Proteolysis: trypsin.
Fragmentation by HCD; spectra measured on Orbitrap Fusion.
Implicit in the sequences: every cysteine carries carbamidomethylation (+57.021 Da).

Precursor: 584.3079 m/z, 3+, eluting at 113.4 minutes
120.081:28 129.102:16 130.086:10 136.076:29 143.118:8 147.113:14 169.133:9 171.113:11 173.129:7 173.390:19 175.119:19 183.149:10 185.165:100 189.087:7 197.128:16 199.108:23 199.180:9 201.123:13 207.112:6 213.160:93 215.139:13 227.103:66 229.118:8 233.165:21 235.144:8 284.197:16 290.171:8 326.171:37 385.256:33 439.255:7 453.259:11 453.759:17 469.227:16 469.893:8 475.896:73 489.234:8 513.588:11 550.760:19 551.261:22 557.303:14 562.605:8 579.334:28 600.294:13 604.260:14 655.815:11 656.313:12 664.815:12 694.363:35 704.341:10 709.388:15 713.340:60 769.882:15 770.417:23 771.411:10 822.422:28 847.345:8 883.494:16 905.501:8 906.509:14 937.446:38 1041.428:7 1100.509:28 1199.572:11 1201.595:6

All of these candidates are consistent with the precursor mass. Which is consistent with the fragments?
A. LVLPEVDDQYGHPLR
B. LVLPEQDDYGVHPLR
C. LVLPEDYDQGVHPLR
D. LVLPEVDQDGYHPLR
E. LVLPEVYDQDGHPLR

The answer is E.

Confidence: high, 99%
Assignments: [(136.076, "imm. Y"), (175.119, "y1+"), (185.165, "a2+"), (199.108, "PE-CO internal"), (201.123, "EV-CO internal"), (213.160, "b2+"), (227.103, "PE internal"), (229.118, "EV internal"), (290.171, "y5++"), (326.171, "PEV internal"), (385.256, "y3+"), (439.255, "VLPE internal"), (469.227, "y8++"), (475.896, "y12+++"), (489.234, "PEVY internal"), (513.588, "y13+++"), (550.760, "y9++"), (551.261, "y9++ 13C"), (579.334, "y5+"), (600.294, "y10++"), (604.260, "PEVYD internal"), (655.815, "y11-H2O++"), (656.313, "y11-H2O++ 13C"), (664.815, "y11++"), (694.363, "y6+"), (704.341, "y12-H2O++"), (713.340, "y12++"), (769.882, "y13++"), (822.422, "y7+"), (937.446, "y8+"), (1100.509, "y9+"), (1199.572, "y10+")]